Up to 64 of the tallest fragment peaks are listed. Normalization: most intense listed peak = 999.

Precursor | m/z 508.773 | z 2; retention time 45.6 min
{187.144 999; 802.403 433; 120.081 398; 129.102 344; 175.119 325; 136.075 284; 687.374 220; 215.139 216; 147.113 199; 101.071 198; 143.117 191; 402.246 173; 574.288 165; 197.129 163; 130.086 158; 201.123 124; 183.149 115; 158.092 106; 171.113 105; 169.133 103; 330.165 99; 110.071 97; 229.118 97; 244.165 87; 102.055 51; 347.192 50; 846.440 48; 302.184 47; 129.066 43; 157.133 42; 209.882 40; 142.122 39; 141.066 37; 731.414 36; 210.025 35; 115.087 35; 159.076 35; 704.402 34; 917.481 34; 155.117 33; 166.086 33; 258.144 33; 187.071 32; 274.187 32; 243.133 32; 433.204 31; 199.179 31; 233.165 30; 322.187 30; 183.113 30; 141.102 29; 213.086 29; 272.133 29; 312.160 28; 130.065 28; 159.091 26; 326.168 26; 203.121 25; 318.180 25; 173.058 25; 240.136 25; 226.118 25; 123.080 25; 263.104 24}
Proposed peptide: TIDLGDLNR
Reliability: 99%
Other contenders: none
Calculated monoisotopic mass: 1015.5298 Da
Species: Phaeodactylum tricornutum
Measured neutral mass: 1015.531 Da
Stretches of unproven order: T1-I2, G5-D6, L7-N8
Identified fragments: y1 175.12; y3 402.25; y5 574.29; y6 687.37; y7 802.40; b2 215.14; b3 330.17; y1-NH3 158.09; y2-NH3 272.13; b2-H2O 197.13; b3-H2O 312.16; a2 187.14; internal LG-CO 143.12; internal LG 171.11; internal ID-CO 201.12; internal ID 229.12

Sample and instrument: Organism of origin: Phaeodactylum tricornutum. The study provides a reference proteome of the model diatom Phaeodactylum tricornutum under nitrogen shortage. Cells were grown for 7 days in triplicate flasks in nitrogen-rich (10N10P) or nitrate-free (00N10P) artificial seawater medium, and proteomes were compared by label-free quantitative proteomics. Sample details: strain: Pt1 CCMP2561; material: cells; time: 7 days. The protease used was trypsin. The instrument was Q Exactive HF, and the fragmentation method was HCD.